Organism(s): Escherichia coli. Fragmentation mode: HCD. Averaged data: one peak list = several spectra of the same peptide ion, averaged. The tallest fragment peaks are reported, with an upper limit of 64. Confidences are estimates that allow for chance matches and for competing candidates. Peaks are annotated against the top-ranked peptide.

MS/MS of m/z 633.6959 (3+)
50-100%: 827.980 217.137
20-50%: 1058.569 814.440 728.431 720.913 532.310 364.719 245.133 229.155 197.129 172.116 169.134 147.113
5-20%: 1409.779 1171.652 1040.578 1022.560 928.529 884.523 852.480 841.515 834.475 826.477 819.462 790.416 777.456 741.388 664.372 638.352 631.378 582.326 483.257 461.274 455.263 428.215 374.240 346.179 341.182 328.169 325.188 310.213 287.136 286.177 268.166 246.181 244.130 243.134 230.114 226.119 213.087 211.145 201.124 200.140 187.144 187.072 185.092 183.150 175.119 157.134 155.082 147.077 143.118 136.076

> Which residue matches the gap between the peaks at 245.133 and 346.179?
Spacing 101.046 -> threonine (T), residue mass 101.048.

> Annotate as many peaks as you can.
147.113 [y(1) +K], 246.181 [y(2) +V], 374.240 [y(4) +GA], 461.274 [y(5) +S], 532.310 [y(6) +A], 631.378 [y(7) +V], 728.431 [y(8) +P], 364.719 [y(8)++], 841.515 [y(9) +I], 664.372 [y(13)++], 720.913 [y(14)++ +L], 777.456 [y(15)++ +L], 827.980 [y(16)++ +T], 884.523 [y(17)++ +L], 245.133 [b(2) +ML], 346.179 [b(3) +T], 1058.569 [b(9)], 1171.652 [b(10) +I], 229.155 [y(2)-NH3], 819.462 [y(16)-NH3++], 328.169 [b(3)-H2O], 217.137 [a(2)], 169.134 [int PV-CO], 183.150 [int IP-CO], 197.129 [int PV], 211.145 [int IP], 268.166 [int PVA], 287.136 [int ASGA], 310.213 [int IPV], 483.257 [int PVASGA]

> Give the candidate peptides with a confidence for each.
MLTLLNRTDIPVASGAVK (high, 99%)

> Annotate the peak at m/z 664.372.
At m/z 664.372: y(13)++, corresponding to the last 13 residues (NRTDIPVASGAVK), charge 2+.

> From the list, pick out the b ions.
b2, b3, b9 and b10.